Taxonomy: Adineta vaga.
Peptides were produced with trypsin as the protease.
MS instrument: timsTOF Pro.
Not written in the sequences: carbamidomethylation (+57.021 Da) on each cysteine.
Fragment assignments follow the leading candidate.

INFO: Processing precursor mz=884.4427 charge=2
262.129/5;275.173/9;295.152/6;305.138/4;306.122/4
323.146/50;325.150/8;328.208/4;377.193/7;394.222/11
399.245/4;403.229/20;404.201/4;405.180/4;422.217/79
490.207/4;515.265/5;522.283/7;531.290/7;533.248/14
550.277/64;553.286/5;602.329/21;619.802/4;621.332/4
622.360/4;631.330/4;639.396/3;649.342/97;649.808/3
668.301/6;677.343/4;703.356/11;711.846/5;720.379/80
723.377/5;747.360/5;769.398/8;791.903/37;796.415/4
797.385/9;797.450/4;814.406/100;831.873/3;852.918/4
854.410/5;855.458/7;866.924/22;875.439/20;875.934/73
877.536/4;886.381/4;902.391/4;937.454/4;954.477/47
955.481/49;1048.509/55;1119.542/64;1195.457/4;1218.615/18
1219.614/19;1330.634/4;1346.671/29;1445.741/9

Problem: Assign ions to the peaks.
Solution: 275.173 = y2 +QK | 403.229 = y4 +GA | 531.290 = y5 +Q | 602.329 = y6 +A | 814.406 = y8 +PD | 1048.509 = y10 +YA | 1119.542 = y11 +A | 1218.615 = y12 +V | 1346.671 = y13 +Q | 1445.741 = y14 +V | 723.377 = y14++ | 791.903 = y15++ +H | 323.146 = b3 +ANH | 422.217 = b4 +V | 550.277 = b5 +Q | 649.342 = b6 +V | 720.379 = b7 +A | 954.477 = b9 +YA | 711.846 = b14++ | 747.360 = b15++ +A | 797.385 = y8-NH3 | 305.138 = b3-H2O | 306.122 = b3-NH3 | 404.201 = b4-H2O | 533.248 = b5-NH3 | 631.330 = b6-H2O | 703.356 = b7-NH3 | 937.454 = b9-NH3 | 295.152 = a3 | 394.222 = a4 | 522.283 = a5 | 875.439 = precursor-H2O++ | 875.934 = precursor-NH3++ | 955.481 = b9 isotope | 1219.614 = y12 isotope

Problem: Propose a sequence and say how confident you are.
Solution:
* ANHVQVAYAPDAQGAQK	high

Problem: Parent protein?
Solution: Fucose isomerase (EDS130_LOCUS31665, A0A815F439, Adineta ricciae), residues 497 to 513 (other genes whose proteins hold it: 7).